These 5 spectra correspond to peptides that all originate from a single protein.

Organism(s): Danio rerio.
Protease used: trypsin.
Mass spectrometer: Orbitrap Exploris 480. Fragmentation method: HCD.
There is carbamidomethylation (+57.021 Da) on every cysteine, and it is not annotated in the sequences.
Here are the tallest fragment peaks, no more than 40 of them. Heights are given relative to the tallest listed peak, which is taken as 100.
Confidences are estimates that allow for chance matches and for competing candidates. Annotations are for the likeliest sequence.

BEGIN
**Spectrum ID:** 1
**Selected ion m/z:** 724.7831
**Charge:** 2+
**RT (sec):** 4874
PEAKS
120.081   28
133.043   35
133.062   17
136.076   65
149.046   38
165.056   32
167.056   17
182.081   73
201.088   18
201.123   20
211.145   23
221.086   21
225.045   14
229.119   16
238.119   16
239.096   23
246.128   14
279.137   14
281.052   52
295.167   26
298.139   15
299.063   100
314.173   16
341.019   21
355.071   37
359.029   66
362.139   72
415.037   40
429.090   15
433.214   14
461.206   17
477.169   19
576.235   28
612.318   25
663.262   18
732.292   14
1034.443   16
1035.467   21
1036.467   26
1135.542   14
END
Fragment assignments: [(182.081, "y1"), (295.167, "y2"), (362.139, "b3"), (461.206, "b4"), (576.235, "b5"), (663.262, "b6"), (298.139, "b3-CH4SO"), (732.292, "b7-H2O"), (433.214, "a4"), (477.169, "int DM[+15.9949]VD"), (133.043, "imm(C(cam))"), (136.076, "imm(Y)")]
Candidates, best first:
#1 VDM[+15.9949]VDSSEDCLY (99%)

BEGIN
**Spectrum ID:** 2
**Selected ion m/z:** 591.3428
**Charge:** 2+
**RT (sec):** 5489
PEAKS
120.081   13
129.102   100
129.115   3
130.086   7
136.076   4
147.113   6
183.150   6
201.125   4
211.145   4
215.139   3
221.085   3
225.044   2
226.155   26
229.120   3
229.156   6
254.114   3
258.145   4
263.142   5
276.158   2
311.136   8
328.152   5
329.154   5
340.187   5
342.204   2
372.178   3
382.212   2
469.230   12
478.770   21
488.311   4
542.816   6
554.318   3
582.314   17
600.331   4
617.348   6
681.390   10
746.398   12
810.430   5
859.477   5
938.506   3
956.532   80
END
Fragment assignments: [(147.113, "y1"), (276.158, "y2"), (488.311, "y4"), (617.348, "y5"), (746.398, "y6"), (859.477, "y7"), (956.532, "y8"), (478.770, "y8++"), (542.816, "y9++"), (226.155, "b2"), (129.102, "y1-H2O"), (130.086, "y1-NH3"), (258.145, "y2-H2O"), (600.331, "y5-NH3"), (183.150, "int PI-CO"), (201.125, "int VE-CO"), (211.145, "int PI"), (229.120, "int VE"), (340.187, "int PIE"), (342.204, "int EIV"), (372.178, "int IEE"), (469.230, "int PIEE"), (582.314, "int PIEEI")]
Candidates, best first:
#1 PKPIEEIVEK (99%)

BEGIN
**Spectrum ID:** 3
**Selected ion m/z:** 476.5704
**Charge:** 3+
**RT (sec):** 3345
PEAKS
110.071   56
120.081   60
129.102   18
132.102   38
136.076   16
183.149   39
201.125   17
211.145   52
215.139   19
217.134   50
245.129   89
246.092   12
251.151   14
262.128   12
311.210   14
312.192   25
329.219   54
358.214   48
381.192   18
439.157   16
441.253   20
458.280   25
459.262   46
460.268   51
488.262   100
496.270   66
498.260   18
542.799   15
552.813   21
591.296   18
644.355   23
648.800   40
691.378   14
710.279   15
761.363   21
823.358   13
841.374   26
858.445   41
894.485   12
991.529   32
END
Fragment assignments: [(132.102, "y1"), (841.374, "y8"), (488.262, "b4"), (644.355, "b6"), (858.445, "b8"), (498.260, "b9++"), (591.296, "b11++"), (648.800, "b12++"), (823.358, "y8-H2O"), (460.268, "a4"), (439.157, "int DHAD"), (110.071, "imm(H)"), (120.081, "imm(F)")]
Candidates, best first:
#1 RPSFVGVDHADDL (99%)

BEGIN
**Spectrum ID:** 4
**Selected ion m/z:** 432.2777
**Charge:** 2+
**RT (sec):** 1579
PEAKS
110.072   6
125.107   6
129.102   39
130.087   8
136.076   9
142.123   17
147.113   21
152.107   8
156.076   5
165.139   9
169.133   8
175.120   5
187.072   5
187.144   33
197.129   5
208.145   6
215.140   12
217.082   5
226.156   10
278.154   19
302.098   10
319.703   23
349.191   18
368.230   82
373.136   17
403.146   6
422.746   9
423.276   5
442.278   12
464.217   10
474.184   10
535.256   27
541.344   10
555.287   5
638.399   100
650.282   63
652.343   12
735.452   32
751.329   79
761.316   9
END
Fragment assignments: [(175.120, "y1"), (442.278, "y4"), (541.344, "y5"), (638.399, "y6"), (319.703, "y6++"), (735.452, "y7"), (368.230, "y7++"), (226.156, "b2"), (208.145, "b2-H2O"), (423.276, "precursor-H2O++")]
Candidates, best first:
#1 KPPVGPLR (99%)

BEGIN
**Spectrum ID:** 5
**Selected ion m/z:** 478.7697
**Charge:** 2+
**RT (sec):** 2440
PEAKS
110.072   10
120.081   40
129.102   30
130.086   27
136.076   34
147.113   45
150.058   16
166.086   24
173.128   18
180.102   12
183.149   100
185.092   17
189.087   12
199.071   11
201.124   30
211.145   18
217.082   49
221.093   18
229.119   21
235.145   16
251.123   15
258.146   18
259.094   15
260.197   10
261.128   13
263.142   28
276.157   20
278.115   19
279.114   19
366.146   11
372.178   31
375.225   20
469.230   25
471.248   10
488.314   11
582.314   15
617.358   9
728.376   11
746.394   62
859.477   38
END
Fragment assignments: [(147.113, "y1"), (276.157, "y2"), (375.225, "y3"), (488.314, "y4"), (617.358, "y5"), (746.394, "y6"), (859.477, "y7"), (211.145, "b2"), (469.230, "b4"), (582.314, "b5"), (129.102, "y1-H2O"), (130.086, "y1-NH3"), (258.146, "y2-H2O"), (728.376, "y6-H2O"), (183.149, "a2"), (201.124, "int VE-CO"), (229.119, "int VE"), (259.094, "int EE"), (372.178, "int IEE"), (471.248, "int EEIV")]
Candidates, best first:
#1 PIEEIVEK (99%)

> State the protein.
Uncharacterized protein ces2b (ces2b, A0A8M9PZ17).